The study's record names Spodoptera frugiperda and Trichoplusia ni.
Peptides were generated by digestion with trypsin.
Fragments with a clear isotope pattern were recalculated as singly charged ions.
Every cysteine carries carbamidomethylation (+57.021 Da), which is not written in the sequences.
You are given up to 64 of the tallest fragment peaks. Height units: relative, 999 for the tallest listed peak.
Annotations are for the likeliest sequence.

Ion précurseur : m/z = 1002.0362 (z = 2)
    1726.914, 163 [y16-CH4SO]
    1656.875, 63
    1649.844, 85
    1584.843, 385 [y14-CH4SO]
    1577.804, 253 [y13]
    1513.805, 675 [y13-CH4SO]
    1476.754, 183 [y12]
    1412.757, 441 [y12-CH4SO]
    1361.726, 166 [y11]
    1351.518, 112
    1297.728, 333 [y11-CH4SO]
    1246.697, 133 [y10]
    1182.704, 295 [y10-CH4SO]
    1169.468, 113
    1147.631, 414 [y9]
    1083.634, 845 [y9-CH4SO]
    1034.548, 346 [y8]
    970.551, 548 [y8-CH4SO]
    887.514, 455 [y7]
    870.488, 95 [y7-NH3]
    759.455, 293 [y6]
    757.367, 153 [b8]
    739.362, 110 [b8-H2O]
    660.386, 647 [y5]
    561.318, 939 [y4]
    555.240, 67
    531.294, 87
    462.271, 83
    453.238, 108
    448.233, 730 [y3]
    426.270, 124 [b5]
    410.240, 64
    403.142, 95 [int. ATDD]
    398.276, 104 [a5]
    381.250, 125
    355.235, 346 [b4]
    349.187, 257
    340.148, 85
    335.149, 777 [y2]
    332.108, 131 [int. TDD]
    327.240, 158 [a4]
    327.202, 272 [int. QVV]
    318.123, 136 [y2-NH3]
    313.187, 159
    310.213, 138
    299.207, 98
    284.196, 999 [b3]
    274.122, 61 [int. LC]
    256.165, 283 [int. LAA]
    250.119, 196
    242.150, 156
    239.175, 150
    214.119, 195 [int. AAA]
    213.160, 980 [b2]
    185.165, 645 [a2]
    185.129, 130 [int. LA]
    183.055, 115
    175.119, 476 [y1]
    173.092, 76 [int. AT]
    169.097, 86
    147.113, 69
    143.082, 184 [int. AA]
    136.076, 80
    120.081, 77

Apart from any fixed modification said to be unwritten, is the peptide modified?
Affirmative: oxidation on M11.

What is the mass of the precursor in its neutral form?
2002.058 Da [(m/z − 1.00728) × 2].

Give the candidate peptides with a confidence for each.
VLAAATDDVLM(+15.99)QVVLLCR
ID confidence: confident, 99%

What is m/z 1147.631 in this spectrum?
It is y9 at m/z 1147.631: the last 9 residues (LMQVVLLCR), charge 1+.